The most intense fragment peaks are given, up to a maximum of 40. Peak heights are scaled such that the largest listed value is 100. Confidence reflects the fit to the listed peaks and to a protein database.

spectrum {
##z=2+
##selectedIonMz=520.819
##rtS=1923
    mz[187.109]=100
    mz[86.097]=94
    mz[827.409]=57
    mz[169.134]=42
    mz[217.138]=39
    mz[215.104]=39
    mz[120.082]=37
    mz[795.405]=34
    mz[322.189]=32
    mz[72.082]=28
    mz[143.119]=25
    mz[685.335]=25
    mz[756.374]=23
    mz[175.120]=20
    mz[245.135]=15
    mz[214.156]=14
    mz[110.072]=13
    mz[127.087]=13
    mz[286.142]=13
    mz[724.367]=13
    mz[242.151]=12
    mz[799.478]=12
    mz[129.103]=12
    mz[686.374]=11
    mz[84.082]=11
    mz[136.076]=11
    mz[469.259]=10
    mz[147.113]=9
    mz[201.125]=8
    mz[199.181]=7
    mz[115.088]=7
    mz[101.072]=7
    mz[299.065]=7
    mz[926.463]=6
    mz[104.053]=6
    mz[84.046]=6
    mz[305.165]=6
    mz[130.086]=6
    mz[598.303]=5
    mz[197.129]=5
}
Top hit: no peptide assigned
Observed mass: 1039.623 Da

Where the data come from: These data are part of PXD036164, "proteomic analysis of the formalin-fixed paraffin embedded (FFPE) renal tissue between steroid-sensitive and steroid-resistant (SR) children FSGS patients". Species: Homo sapiens. Sample conditions: material: kidney biopsy, formalin-fixed paraffin-embedded; clinical group: focal segmental glomerulosclerosis (children). The sample was digested using trypsin. The fragmentation method was HCD, and the measurements were made on Q Exactive HF.